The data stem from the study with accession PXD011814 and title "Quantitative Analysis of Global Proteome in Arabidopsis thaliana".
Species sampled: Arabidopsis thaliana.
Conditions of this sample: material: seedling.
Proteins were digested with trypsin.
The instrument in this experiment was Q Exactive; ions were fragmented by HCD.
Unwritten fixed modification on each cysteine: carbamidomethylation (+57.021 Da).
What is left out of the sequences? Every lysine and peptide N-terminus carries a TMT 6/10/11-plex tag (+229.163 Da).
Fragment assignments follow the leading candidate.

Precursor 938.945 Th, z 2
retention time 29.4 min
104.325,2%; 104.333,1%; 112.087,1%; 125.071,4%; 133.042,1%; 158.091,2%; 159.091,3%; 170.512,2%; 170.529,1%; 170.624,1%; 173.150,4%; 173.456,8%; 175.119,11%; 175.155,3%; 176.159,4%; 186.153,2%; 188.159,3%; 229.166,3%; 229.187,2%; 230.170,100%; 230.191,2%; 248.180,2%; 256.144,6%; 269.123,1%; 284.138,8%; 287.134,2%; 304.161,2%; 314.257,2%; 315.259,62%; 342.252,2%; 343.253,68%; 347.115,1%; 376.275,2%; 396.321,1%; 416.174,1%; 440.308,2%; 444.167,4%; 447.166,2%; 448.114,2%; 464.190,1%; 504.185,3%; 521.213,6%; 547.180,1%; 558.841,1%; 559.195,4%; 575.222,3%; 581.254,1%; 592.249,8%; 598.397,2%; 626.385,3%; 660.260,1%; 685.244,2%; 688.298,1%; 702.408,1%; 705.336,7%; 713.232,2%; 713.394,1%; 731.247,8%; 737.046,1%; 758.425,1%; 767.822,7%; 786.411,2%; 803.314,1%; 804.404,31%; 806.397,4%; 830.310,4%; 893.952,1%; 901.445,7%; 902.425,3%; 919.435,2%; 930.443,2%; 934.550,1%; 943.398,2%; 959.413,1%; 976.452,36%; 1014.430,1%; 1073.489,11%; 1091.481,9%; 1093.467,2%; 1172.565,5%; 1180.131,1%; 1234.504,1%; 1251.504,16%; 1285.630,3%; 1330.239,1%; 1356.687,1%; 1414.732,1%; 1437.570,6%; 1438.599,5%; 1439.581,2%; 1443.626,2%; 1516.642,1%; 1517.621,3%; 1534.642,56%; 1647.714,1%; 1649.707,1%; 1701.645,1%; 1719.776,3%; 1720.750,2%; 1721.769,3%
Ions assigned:
* 175.119 = y1+ +R
* 304.161 = y2+ +E
* 464.190 = y3+ +C
* 521.213 = y4+ +G
* 592.249 = y5+ +A
* 705.336 = y6+ +I
* 804.404 = y7+ +V
* 919.435 = y8+ +D
* 976.452 = y9+ +G
* 1091.481 = y10+ +D
* 1251.504 = y11+ +C
* 1437.570 = y12+ +W
* 1534.642 = y13+ +P
* 767.822 = y13++
* 343.253 = b1+ +I
* 440.308 = b2+ +P
* 626.385 = b3+ +W
* 786.411 = b4+ +C
* 901.445 = b5+ +D
* 1073.489 = b7+ +GD
* 1172.565 = b8+ +V
* 1285.630 = b9+ +I
* 1356.687 = b10+ +A
* 158.091 = y1-NH3+
* 287.134 = y2-NH3+
* 447.166 = y3-NH3+
* 504.185 = y4-NH3+
* 575.222 = y5-NH3+
* 688.298 = y6-NH3+
* 959.413 = y9-NH3+
* 1516.642 = y13-H2O+
* 1517.621 = y13-NH3+
* 315.259 = a1+
* 598.397 = a3+
* 758.425 = a4+
* 930.443 = p-NH3++
* 256.144 = int. PW-CO
* 284.138 = int. PW
* 347.115 = int. WC
* 444.167 = int. PWC
* 448.114 = int. CDGD
* 559.195 = int. PWCD
* 731.247 = int. PWCDGD
* 112.087 = imm. R-NH3
* 133.042 = imm. C(cam)
* 159.091 = imm. W
* 230.170 = whole tag
Rank 1: IPWCDGDVIAGCER
Conf.: 0.99
Chemical formula: C77[13C]4H126N21[15N]O25S2
Theoretical neutral mass: 1875.8810 Da
Observed mass: 1875.875 Da